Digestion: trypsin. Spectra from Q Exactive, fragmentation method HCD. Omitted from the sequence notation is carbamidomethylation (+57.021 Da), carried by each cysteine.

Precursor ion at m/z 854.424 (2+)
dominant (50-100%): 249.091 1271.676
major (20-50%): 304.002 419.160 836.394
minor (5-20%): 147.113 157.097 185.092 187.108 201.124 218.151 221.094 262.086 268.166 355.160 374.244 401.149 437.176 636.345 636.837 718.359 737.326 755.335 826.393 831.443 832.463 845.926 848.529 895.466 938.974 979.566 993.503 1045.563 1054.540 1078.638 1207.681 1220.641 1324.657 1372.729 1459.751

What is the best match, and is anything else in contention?
M[Oxidation]TSTPETLLEEIEAK
Chance of being right: 99%

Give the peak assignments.
y1: 147.113
y2: 218.151
y6: 718.359
y7: 831.443
y9: 1045.563
y11: 1271.676
y11^2: 636.345
y12: 1372.729
y13: 1459.751
b2: 249.091
b4: 437.176
y2-NH3: 201.124
b4-H2O: 419.160
a2: 221.094
Likely also present: SPTSQEVMFLTIQVK/2 at m/z 854.45, with b2 185.092, y7 848.529, y8 979.566, y9 1078.638, y10 1207.681